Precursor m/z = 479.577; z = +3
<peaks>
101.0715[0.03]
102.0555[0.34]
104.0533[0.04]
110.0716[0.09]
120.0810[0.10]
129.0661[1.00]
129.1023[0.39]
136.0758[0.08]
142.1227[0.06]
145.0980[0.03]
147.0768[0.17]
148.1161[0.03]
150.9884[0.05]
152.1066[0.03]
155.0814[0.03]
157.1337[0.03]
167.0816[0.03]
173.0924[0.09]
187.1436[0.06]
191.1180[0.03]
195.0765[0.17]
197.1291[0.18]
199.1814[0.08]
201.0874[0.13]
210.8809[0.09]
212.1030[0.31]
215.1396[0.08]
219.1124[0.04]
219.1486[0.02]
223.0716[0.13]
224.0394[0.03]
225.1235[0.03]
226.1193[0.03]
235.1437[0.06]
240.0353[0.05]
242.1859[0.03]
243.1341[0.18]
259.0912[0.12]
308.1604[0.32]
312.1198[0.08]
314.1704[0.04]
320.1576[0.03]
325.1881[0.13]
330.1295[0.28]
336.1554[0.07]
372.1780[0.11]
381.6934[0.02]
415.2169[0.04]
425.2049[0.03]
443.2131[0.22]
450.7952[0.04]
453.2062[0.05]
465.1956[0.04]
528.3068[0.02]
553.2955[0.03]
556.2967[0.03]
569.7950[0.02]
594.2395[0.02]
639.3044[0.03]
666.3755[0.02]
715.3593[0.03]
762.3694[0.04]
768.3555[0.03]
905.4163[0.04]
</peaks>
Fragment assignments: {"639.3044": "y5", "320.1576": "y5^2+", "768.3555": "y6 +E", "905.4163": "y7 +H", "453.2062": "y7^2+", "215.1396": "b2 +LT", "129.1023": "y1-H2O", "197.1291": "b2-H2O", "187.1436": "a2", "101.0715": "imm Q", "102.0555": "imm E", "110.0716": "imm H", "120.0810": "imm F", "136.0758": "imm Y"}
Putative IDs: {"LTAFVHEYSQNK": "90%"}
Modifications: none
Share of listed intensity explained: 24%
Cleavages seen: 4 of 11
Organism: Bacillus subtilis
Observed mass: 1435.709 Da
Order taken from the database: L1-T2, A3-V5, Y8-K12

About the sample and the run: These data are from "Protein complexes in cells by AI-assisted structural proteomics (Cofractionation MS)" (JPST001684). The material is from Bacillus subtilis subsp. subtilis str. 168. The protease used was trypsin. Instrument used: Q Exactive.